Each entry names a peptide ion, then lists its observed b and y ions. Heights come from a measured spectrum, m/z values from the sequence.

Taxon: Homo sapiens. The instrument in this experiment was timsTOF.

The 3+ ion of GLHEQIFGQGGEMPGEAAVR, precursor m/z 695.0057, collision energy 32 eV
<pre>
339.682=58 [b6²⁺]
350.193=35 [y7²⁺]
413.216=36 [b7²⁺]
415.713=30 [y8²⁺]
437.214=17 [b4]
480.234=44 [y9²⁺]
545.304=34 [y5]
565.273=23 [b5]
602.326=11 [y6]
627.299=34 [b12²⁺]
678.357=28 [b6]
699.378=100 [y7]
825.425=9 [b7]
830.419=28 [y8]
882.447=20 [b8]
959.461=26 [y9]
1010.505=12 [b9]
1016.483=8 [y10]
1073.504=22 [y11]
1124.548=16 [b11]
1253.591=13 [b12]
</pre>

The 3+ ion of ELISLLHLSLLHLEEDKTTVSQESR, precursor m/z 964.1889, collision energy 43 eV
<pre>
262.151=48 [y2]
356.218=35 [b3]
518.275=52 [y9²⁺]
556.334=46 [b5]
606.284=50 [y5]
669.418=40 [b6]
685.414=46 [b12²⁺]
705.353=100 [y6]
806.477=26 [b7]
829.903=41 [y14²⁺]
907.448=58 [y8]
919.561=43 [b8]
986.503=99 [y17²⁺]
992.559=51 [b17²⁺]
1035.543=18 [y9]
1043.045=41 [y18²⁺]
1111.574=18 [y19²⁺]
1168.116=47 [y20²⁺]
1324.716=90 [y23²⁺]
1369.820=58 [b12]
</pre>

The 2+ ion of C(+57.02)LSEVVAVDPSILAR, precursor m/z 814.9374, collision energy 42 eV
<pre>
359.240=56 [y3]
361.154=18 [b3]
490.197=58 [b4]
559.356=40 [y5]
589.265=70 [b5]
656.409=52 [y6]
688.333=34 [b6]
759.371=19 [b7]
771.436=73 [y7]
870.504=41 [y8]
941.541=100 [y9]
1040.610=58 [y10]
1139.678=38 [y11]
1268.721=30 [y12]
1355.753=32 [y13]
</pre>

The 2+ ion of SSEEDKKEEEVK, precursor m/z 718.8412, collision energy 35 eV
<pre>
548.183=100 [b5]
633.309=67 [y5]
761.404=66 [y6]
889.499=58 [y7]
1004.526=33 [y8]
1062.459=99 [b9]
1133.568=9 [y9]
1191.501=64 [b10]
1262.611=9 [y10]
</pre>